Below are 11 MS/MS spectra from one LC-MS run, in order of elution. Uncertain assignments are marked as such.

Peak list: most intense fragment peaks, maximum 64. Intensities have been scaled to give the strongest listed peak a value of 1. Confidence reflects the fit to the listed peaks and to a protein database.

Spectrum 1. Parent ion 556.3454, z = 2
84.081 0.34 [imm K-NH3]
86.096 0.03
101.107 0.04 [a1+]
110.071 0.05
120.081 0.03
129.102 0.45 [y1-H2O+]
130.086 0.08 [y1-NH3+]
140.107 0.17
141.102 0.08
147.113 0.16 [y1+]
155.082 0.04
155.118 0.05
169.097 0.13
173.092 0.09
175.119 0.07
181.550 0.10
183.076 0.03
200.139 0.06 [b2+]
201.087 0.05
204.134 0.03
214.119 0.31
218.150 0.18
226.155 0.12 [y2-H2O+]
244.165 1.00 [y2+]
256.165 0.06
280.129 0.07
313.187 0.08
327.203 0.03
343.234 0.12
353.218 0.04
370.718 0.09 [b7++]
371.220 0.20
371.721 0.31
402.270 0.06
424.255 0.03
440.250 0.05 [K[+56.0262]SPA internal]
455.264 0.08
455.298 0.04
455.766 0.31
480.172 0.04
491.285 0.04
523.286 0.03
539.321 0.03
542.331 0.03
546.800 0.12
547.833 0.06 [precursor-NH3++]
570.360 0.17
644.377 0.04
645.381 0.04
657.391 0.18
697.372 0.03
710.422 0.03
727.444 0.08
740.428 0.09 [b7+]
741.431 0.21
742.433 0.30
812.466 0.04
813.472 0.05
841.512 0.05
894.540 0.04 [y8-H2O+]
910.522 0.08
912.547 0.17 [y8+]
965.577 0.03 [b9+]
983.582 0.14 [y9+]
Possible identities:
#1 KATK[+56.0262]SPAKPK (confidence 0.50)
#2 KATKSPAK[+56.0262]PK (confidence 0.05)
These differ only in where the modification sits.

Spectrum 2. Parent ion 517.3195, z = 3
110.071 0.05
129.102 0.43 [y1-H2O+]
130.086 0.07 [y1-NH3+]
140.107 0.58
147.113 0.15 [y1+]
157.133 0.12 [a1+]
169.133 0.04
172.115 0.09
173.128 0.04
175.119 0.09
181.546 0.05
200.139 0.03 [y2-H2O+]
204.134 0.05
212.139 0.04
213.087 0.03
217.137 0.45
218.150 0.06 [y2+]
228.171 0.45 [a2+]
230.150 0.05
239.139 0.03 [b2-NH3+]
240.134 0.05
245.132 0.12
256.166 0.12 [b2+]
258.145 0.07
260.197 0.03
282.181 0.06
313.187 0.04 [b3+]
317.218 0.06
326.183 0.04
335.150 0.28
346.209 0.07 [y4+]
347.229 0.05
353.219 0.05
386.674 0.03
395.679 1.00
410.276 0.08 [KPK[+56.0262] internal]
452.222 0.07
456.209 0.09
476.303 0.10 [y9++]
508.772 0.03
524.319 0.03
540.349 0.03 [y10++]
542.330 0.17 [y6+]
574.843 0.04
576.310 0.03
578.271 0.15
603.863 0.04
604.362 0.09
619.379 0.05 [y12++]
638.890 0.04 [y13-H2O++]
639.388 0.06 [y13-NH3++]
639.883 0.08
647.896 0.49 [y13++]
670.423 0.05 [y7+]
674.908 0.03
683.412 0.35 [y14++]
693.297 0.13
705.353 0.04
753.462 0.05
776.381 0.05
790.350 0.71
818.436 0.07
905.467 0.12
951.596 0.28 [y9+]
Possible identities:
#1 K[+56.0262]AGGTKPK[+56.0262]KPVGAAK (confidence 0.85)
Chemical formula: C70H124N20O19; Matched intensity: 39%

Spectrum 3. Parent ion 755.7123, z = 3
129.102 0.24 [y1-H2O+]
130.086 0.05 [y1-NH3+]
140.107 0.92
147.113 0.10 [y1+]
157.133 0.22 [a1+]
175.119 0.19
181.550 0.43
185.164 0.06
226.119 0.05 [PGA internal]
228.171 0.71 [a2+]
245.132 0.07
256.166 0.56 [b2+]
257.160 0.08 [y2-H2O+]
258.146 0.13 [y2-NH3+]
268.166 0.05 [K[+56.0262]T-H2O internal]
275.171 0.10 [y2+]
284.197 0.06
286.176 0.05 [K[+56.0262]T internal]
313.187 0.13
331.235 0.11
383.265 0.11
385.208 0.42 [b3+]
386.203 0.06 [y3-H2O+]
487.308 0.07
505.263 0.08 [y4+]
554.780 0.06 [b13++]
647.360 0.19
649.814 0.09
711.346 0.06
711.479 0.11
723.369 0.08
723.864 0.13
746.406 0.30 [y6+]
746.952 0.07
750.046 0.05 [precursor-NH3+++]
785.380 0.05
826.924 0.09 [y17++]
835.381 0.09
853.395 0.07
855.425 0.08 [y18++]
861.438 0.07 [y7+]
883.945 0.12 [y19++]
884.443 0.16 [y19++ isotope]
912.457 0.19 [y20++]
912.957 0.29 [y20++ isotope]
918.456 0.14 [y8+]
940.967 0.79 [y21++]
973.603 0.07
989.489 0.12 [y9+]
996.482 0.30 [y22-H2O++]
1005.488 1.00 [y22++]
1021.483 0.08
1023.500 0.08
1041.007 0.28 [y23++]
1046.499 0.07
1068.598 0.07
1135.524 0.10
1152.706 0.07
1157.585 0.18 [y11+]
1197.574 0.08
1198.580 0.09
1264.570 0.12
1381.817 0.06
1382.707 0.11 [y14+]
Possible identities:
#1 K[+56.0262]AEGGGGGGRPGAPAAGDGK[+56.0262]TEQK (confidence 0.90)
Chemical formula: C93H153N31O35; Matched intensity: 65%

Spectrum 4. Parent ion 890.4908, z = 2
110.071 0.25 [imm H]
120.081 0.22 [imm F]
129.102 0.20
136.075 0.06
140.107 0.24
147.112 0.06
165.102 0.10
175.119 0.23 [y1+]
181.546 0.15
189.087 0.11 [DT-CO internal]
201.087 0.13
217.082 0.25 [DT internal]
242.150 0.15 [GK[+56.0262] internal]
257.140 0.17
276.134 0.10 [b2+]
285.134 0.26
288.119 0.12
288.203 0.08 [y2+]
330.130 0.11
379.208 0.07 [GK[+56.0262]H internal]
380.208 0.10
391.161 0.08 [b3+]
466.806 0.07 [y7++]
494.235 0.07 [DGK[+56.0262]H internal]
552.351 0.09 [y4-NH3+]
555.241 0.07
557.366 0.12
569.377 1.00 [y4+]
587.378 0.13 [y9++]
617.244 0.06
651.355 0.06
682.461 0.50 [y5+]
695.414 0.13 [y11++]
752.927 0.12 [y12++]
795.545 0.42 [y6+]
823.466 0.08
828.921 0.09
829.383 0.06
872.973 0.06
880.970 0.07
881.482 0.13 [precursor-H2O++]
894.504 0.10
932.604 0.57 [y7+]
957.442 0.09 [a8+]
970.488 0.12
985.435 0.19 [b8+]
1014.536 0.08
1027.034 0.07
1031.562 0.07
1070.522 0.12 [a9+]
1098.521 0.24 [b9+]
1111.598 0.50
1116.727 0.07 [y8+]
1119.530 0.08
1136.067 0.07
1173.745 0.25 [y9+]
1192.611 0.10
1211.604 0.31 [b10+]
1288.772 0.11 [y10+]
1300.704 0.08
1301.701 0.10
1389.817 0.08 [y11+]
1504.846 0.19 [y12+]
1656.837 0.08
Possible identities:
#1 FQDTDGK[+56.0262]HLLPK[+56.0262]IR (confidence 0.90)
Chemical formula: C81H130N22O23; Matched intensity: 62%

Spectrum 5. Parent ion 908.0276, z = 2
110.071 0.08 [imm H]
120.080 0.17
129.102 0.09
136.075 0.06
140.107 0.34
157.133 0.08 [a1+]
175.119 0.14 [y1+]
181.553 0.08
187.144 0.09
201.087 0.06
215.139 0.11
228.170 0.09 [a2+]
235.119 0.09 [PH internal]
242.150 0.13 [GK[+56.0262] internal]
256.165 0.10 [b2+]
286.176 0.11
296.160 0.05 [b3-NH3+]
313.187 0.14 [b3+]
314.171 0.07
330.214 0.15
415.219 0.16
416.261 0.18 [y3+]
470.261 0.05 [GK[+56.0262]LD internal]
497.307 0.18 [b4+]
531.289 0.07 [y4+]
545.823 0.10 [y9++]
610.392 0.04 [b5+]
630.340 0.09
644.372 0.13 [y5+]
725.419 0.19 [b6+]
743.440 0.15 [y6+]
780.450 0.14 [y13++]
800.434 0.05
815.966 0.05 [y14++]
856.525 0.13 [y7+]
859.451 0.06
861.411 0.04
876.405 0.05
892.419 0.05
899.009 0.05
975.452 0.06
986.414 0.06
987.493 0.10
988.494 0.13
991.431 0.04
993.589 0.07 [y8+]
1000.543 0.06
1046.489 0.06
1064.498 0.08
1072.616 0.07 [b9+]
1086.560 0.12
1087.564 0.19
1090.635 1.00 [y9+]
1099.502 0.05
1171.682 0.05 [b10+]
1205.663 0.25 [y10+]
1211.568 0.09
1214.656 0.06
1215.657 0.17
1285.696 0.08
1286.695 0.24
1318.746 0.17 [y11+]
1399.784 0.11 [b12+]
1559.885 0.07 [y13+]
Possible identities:
#1 K[+56.0262]AGK[+56.0262]LDPHLVLDQLR (confidence 0.60)
#2 [+56.0262]-KAGK[+56.0262]LDPHLVLDQLR (confidence 0.30)
These differ only in where the modification sits.

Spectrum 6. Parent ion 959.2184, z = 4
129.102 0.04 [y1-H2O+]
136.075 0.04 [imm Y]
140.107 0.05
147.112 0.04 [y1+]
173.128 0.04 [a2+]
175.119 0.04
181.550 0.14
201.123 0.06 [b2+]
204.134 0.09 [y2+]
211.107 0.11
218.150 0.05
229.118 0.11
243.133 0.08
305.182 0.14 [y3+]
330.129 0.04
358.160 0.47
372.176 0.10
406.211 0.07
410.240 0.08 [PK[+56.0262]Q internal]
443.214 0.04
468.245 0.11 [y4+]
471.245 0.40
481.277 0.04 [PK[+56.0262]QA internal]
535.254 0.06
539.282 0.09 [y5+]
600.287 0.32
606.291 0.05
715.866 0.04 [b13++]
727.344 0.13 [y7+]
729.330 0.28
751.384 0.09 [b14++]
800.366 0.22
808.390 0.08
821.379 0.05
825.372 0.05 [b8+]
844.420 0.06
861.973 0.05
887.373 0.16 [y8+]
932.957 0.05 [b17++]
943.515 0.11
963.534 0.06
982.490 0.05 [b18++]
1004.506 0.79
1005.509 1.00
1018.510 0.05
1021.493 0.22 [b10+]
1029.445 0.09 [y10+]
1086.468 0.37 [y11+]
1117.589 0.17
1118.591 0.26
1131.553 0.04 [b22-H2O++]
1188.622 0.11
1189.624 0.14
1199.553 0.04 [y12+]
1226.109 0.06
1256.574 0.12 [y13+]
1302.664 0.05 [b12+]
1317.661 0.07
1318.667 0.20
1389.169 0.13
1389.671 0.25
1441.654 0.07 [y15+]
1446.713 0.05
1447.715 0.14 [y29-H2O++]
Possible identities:
#1 ISSDLDGHPVPK[+56.0262]QAFTDVATGSLGQGLGAAC[+57.0215]GMAYTGK (confidence 0.90)
Chemical formula: C165H261N45O56S2; Matched intensity: 28%

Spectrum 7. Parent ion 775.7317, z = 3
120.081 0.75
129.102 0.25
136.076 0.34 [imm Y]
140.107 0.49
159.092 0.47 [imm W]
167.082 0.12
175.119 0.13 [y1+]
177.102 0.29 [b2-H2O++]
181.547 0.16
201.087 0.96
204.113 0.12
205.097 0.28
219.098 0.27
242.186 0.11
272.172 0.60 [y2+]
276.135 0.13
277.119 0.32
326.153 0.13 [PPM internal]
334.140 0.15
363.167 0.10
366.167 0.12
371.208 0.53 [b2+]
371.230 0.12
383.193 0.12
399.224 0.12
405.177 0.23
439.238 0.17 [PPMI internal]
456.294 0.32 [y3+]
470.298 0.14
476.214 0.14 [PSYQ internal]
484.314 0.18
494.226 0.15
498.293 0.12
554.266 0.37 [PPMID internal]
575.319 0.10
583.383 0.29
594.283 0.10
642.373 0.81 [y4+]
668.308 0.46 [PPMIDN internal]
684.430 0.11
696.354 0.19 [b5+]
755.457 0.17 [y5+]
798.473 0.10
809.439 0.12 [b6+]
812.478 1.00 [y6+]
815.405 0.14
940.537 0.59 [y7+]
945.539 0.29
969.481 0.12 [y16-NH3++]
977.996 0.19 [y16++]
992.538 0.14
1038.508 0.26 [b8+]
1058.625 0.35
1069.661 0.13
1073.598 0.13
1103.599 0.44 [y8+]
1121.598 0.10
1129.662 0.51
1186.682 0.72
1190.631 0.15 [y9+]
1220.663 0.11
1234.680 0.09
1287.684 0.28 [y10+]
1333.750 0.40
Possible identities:
#1 WK[+56.0262]PPMIDNPSYQGIWK[+56.0262]PR (confidence 0.90)
Chemical formula: C110H161N27O27S; Matched intensity: 47%

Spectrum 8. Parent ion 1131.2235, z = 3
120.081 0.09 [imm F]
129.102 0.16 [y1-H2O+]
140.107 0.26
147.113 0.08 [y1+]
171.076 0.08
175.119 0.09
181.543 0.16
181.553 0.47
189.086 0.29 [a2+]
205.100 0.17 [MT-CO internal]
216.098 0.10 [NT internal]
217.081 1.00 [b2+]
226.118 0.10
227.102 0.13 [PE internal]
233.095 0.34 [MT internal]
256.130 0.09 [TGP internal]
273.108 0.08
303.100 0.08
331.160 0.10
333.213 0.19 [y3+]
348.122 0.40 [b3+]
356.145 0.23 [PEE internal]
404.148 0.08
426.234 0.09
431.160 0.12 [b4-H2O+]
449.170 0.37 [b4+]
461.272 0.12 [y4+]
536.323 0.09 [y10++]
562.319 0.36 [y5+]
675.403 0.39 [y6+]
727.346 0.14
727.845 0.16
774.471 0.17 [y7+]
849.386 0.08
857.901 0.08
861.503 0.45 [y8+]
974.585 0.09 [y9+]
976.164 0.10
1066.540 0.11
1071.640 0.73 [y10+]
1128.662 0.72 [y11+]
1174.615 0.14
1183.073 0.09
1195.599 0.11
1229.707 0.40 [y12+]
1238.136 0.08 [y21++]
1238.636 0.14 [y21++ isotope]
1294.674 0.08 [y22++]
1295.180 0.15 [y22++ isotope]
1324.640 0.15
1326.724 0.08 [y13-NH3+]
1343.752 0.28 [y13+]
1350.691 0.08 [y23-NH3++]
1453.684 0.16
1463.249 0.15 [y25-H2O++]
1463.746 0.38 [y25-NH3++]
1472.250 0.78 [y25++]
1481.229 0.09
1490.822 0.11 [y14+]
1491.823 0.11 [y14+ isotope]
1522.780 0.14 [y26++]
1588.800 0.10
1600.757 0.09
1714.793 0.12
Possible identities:
#1 SEMTPEELQK[+56.0262]REEEEFNTGPLSVLTQSVK (confidence 0.90)
Chemical formula: C145H235N37O54S; Matched intensity: 75%

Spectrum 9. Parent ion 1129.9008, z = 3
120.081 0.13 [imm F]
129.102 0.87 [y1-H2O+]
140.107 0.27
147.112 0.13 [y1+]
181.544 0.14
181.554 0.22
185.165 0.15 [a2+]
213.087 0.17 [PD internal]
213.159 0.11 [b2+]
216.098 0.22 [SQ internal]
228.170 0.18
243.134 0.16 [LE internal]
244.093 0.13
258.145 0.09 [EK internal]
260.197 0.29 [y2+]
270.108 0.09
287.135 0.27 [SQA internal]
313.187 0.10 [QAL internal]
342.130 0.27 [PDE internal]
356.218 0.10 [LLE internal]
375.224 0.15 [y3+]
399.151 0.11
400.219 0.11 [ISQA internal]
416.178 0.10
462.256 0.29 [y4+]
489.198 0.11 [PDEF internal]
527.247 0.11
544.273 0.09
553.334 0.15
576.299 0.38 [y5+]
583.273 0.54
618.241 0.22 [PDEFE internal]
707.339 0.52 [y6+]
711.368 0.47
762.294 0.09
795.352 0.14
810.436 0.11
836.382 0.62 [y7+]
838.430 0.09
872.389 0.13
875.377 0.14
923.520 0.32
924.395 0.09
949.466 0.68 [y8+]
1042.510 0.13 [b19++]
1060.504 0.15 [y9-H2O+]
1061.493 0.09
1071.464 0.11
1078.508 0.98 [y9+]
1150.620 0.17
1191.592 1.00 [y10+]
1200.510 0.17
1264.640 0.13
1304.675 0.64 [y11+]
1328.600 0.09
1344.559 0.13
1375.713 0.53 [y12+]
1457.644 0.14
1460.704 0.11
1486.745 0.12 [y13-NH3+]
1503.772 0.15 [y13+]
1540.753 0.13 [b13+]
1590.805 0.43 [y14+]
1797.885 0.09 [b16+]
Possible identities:
#1 IVK[+57.0215]PNGEKPDEFESGISQALLELEMNSDLK (confidence 0.35)
#2 IVKPNGEK[+57.0215]PDEFESGISQALLELEMNSDLK (confidence 0.35)
These differ only in where the modification sits.

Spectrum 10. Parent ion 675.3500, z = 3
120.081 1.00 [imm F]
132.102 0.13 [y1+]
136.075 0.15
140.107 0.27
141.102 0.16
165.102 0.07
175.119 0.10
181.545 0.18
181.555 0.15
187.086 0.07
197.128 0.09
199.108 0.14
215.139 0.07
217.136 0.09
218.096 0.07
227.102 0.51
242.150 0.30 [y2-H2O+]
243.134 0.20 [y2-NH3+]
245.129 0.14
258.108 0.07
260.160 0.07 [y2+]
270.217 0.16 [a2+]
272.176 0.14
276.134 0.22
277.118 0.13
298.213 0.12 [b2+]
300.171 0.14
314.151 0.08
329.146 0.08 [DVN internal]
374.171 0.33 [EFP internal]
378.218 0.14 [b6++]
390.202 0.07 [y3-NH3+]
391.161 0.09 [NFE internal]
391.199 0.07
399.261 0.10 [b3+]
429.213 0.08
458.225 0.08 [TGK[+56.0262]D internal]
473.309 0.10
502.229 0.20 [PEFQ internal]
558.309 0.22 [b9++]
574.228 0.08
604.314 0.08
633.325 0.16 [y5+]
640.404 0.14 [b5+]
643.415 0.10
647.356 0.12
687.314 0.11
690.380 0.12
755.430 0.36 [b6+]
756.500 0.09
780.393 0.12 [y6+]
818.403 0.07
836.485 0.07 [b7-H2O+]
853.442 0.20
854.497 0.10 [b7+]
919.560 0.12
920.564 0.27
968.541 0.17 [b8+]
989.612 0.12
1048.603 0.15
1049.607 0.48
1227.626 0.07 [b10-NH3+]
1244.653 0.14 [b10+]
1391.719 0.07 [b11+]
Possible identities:
#1 K[+56.0262]LTGK[+56.0262]DVNFEFPEFQL (confidence 0.45)
#2 [+56.0262]-KLTGK[+56.0262]DVNFEFPEFQL (confidence 0.40)
These differ only in where the modification sits.

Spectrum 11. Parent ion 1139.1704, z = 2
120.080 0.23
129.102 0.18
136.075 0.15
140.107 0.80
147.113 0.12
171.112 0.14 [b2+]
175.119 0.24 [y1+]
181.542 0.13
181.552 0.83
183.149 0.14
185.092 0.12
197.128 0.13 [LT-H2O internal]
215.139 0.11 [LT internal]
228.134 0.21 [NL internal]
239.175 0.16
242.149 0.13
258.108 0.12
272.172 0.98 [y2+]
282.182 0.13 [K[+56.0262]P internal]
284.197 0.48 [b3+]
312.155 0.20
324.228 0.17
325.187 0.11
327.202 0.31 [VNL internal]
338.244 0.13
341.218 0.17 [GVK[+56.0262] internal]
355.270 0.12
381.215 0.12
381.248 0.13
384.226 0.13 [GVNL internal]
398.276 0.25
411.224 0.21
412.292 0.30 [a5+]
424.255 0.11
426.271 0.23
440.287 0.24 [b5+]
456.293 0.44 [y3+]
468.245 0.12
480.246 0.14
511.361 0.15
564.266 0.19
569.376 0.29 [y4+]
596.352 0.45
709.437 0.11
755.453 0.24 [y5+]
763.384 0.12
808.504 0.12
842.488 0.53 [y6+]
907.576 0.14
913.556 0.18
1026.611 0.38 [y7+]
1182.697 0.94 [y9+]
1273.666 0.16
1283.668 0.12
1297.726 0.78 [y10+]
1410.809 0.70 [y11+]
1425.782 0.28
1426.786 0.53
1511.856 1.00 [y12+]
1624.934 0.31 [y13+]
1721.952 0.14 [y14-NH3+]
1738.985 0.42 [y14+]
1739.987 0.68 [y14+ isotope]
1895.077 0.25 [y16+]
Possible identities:
#1 LGLVGVNLTLDGVK[+56.0262]SWLK[+56.0262]PR (confidence 0.90)
Chemical formula: C106H177N27O28; Matched intensity: 58%

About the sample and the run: The study's record names Escherichia coli and Homo sapiens. Conditions of this sample: strain: A549; material: cells; treatment: 4% formaldehyde fixation; dose: 1 mM labeling reagent; time: 30 min labeling; medium: Ham's F-12K with 10% FBS. Proteins were proteolysed with trypsin. Note that the data were acquired on Orbitrap Eclipse with HCD fragmentation.